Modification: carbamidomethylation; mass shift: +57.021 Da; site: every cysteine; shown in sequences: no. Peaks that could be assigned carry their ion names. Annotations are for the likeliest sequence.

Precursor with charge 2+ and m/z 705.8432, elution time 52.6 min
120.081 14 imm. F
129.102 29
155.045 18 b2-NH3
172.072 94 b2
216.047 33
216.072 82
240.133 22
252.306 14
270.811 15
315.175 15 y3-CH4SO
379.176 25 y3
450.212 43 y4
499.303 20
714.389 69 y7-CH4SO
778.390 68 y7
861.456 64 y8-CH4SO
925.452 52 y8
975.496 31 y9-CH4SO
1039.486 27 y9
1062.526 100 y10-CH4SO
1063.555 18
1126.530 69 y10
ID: GNISNFSQLAGM[+15.9949]R
Confidence in the match: 0.99
Alternative assignments: none in contention
Chemical formula: C58H95N19O20S
Calculated monoisotopic mass: 1409.6721 Da
Mass error: -0.2 ppm
Intensity explained: 75%
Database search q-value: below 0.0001
Order not shown by the fragments: G1-N2, S7-L9, G11-R13

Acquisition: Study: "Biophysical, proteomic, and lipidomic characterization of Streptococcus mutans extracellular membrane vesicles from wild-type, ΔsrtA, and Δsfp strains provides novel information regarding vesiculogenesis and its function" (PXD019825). Biological source: Streptococcus mutans serotype C. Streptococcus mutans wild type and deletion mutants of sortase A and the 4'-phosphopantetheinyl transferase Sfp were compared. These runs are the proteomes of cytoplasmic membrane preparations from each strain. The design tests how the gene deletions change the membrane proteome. Conditions of this sample: material: cytoplasmic membrane; medium: Terleckyj defined medium; genotype: sfp deletion. Protein digestion was performed with trypsin. Acquisition instrument: Q Exactive HF.